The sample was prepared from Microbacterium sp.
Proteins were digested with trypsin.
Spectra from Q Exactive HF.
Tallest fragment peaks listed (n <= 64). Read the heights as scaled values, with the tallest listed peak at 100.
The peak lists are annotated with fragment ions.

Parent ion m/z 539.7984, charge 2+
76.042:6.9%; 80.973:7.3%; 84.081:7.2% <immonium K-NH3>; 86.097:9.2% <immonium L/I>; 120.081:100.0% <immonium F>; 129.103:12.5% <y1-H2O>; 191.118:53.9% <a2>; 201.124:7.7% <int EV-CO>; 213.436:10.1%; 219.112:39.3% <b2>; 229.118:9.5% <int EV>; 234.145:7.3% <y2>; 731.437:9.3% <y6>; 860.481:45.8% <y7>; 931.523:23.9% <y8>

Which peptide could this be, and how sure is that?
1) FAEVIRESK (confidence 99%)